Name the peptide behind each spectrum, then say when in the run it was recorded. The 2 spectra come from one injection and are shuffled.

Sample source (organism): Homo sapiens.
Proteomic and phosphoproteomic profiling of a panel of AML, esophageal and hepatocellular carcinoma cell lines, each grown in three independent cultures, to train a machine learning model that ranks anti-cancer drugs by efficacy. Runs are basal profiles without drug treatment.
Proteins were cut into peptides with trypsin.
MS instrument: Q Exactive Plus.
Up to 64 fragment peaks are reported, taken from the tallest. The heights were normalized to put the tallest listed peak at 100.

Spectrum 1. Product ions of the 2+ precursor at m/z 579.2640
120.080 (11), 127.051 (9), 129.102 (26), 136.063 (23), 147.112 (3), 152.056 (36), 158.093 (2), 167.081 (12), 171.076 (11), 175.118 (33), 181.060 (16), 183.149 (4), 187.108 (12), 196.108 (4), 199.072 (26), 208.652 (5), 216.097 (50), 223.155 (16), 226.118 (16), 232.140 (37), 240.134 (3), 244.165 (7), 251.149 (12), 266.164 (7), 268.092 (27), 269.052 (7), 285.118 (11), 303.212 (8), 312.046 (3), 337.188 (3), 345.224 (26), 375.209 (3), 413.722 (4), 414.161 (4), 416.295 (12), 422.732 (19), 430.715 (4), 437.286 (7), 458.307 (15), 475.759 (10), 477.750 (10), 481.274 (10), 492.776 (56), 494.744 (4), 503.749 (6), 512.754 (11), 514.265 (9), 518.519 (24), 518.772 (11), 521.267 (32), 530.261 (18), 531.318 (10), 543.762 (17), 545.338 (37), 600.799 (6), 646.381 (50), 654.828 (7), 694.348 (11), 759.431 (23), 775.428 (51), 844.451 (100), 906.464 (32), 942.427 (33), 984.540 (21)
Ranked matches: {"SQS[Phospho]ETSLLGR": "secure"}
Ion assignments:
- y1, 175.118
- y2, 232.140
- y3, 345.224
- y4, 458.307
- y5, 545.338
- y6, 646.381
- y7, 775.428
- y8, 942.427
- b2, 216.097
- y1-17, 158.093
- y8-98, 844.451
- y8-98^2, 422.732
- b2-17, 199.072
- b3-98, 285.118
- b4-98, 414.161
Eluted at 42.5 min

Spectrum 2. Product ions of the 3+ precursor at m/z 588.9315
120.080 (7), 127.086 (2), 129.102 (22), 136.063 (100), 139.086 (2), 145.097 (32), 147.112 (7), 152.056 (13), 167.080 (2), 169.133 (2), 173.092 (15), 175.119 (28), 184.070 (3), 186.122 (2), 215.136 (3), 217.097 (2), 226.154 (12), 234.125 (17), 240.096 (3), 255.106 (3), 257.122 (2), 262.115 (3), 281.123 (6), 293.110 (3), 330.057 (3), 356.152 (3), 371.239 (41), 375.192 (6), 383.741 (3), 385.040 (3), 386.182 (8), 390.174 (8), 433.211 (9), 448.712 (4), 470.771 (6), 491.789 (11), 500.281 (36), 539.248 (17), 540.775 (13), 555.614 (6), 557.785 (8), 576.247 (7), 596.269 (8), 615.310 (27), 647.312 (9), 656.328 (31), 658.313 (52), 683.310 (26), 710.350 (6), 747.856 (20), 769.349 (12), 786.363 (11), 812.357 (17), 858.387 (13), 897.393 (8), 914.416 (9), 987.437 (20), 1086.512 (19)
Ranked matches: {"TAS[Phospho]NPKVENEDEPVR": "secure"}
Ion assignments:
- y1, 175.119
- y3, 371.239
- y3^2, 186.122
- y4, 500.281
- y5, 615.310
- y7, 858.387
- y8, 987.437
- y9, 1086.512
- y11^2, 656.328
- b2, 173.092
- y13-98^2, 747.856
- b4-98, 356.152
- a2, 145.097
Eluted at 29.7 min